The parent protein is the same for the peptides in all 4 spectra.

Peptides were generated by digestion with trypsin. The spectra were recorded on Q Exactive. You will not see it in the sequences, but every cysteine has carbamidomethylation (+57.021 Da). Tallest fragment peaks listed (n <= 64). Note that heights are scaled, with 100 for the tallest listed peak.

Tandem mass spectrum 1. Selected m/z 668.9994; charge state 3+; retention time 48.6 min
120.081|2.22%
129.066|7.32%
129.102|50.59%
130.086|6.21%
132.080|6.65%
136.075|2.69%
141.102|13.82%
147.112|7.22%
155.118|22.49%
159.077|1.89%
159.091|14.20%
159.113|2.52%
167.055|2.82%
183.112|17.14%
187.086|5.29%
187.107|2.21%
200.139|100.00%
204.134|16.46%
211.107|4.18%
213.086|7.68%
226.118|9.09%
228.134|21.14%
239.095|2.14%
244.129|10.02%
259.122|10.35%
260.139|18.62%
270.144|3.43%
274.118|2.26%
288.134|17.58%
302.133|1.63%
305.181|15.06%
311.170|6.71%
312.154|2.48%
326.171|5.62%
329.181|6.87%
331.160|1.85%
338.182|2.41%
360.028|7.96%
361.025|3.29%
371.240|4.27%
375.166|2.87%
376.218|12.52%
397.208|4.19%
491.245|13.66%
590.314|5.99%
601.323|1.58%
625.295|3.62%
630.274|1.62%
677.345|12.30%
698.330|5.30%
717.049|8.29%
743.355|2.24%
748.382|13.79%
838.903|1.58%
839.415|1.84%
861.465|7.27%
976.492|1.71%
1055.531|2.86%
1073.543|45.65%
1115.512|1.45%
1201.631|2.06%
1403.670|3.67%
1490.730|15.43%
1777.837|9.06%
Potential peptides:
1. NITWSSDKPDIASVDATGK (confidence 99%)
Assignments: a2 = 200.139, y1-H2O = 129.102, y11 = 1073.543, b2 = 228.134, int. TW-CO = 260.139, int. TW = 288.134, y2 = 204.134, y15 = 1490.730, y3 = 305.181, imm. W = 159.091, y8 = 748.382, y5 = 491.245, y4 = 376.218, y7 = 677.345, int. DK = 244.129, int. PD = 213.086, y9 = 861.465, y1 = 147.112, b3 = 329.181, b3-H2O = 311.170, y1-NH3 = 130.086, y6 = 590.314, int. PDI = 326.171, int. PDIA = 397.208, b2-NH3 = 211.107, int. TWS = 375.166, y11-H2O = 1055.531, b3-NH3 = 312.154, int. WS = 274.118, y2-NH3 = 187.107, y12 = 1201.631, int. AS = 159.077, int. SDK = 331.160, y10 = 976.492, int. SVD = 302.133, y12(2+) = 601.323, y16(2+) = 838.903

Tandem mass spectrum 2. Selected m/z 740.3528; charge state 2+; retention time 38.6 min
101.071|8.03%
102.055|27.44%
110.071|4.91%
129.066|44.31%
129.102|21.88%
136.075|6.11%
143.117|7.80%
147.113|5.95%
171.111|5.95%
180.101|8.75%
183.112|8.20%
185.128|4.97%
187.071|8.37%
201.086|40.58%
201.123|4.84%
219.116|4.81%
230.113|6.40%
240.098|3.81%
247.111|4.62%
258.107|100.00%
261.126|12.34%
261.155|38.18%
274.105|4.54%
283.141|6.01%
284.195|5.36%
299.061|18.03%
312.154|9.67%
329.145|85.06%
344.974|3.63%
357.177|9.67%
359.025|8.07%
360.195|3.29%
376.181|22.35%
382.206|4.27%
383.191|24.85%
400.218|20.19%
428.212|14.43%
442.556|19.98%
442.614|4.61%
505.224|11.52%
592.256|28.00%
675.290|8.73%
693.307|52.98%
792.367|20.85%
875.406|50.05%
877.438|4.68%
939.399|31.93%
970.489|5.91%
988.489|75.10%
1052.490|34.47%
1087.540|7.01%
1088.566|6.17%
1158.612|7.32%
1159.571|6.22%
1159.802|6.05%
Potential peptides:
1. AGEAVIM(ox)VTSEDGGK (confidence 99%)
Assignments: b3 = 258.107, b4 = 329.145, y10-CH4SO = 988.489, y7 = 693.307, y9-CH4SO = 875.406, b2 = 129.066, int. EA = 201.086, y3 = 261.155, y10 = 1052.490, y9 = 939.399, y6 = 592.256, imm. E = 102.055, y4 = 376.181, y1-H2O = 129.102, y8 = 792.367, a5 = 400.218, b5 = 428.212, int. IM(ox) = 261.126, y5 = 505.224, int. GEAV = 357.177, y7-H2O = 675.290, int. GE = 187.071, int. VT-H2O = 183.112, a2 = 101.071, int. AV-CO = 143.117, a3 = 230.113, y1 = 147.113, int. AV = 171.111, int. AVI = 284.195, int. VT = 201.123, int. M(ox)V-CO = 219.116, int. M(ox)V = 247.111, b3-H2O = 240.098, int. VIM(ox) = 360.195

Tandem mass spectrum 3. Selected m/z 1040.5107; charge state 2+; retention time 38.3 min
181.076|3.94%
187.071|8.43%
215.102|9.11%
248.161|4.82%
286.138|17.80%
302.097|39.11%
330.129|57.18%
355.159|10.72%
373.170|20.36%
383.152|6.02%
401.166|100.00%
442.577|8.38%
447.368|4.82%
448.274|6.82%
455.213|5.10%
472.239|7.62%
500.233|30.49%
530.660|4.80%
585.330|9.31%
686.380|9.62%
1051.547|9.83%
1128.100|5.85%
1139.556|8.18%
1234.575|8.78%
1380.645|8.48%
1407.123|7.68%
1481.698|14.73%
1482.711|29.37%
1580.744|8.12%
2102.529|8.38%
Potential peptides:
1. VDDAVVTGNASTTYTHTVTK (confidence 99%)
Assignments: b4 = 401.166, b3 = 330.129, int. DDA = 302.097, b5 = 500.233, a4 = 373.170, int. DAV = 286.138, y9 = 1051.547, y6 = 686.380, y5 = 585.330, b2 = 215.102, int. DA = 187.071, a5 = 472.239, y4 = 448.274, b4-H2O = 383.152, y2 = 248.161

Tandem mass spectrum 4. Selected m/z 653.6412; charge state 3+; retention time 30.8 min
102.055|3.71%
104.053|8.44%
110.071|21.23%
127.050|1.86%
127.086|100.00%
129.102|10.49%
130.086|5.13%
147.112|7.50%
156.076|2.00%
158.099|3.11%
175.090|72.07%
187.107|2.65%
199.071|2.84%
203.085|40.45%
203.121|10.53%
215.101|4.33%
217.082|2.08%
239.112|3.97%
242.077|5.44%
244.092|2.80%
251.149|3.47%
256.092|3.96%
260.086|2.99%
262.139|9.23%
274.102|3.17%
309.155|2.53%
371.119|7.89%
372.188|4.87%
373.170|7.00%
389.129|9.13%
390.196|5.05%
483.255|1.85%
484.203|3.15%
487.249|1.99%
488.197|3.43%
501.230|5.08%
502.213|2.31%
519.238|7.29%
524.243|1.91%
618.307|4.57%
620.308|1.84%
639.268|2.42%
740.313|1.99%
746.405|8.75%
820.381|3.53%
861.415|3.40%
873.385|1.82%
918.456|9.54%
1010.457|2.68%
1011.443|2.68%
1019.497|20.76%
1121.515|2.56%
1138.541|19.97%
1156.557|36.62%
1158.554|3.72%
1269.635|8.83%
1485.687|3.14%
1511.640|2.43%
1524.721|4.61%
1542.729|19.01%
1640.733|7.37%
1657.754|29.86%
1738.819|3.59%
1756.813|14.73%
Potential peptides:
1. AMVDGSEIHTGDKVEQDK (confidence 99%)
Assignments: a2 = 175.090, b2 = 203.085, y10 = 1156.557, y15 = 1657.754, imm. H = 110.071, y9 = 1019.497, y10-H2O = 1138.541, y14 = 1542.729, y16 = 1756.813, y1-H2O = 129.102, y8 = 918.456, y2 = 262.139, int. DGSE = 389.129, y11 = 1269.635, y6 = 746.405, imm. M = 104.053, y1 = 147.112, y15-NH3 = 1640.733, y4 = 519.238, y3-NH3 = 373.170, int. DGS-H2O = 242.077, y1-NH3 = 130.086, y4-H2O = 501.230, y3 = 390.196, y3-H2O = 372.188, y14-H2O = 1524.721, y5 = 618.307, int. VD = 215.101, int. HT = 239.112, int. GSE-H2O = 256.092, imm. E = 102.055, y16-H2O = 1738.819, y15-H2O(2+) = 820.381, int. IH = 251.149, y7 = 861.415, int. GSE = 274.102, int. DGS = 260.086, int. SE-H2O = 199.071, int. QD = 244.092, int. VD-CO = 187.107, y4-NH3 = 502.213, int. SE = 217.082

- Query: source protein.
  BIG2 domain-containing protein (HMPREF9195_01118, A0AA87TEW6, Treponema medium).

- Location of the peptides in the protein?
  AGEAVIMVTSEDGGK (98-112), NITWSSDKPDIASVDATGK (252-270), AMVDGSEIHTGDKVEQDK (321-338), VDDAVVTGNASTTYTHTVTK (357-376).

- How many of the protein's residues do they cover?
  Of 711 residues, they cover 72 (10%).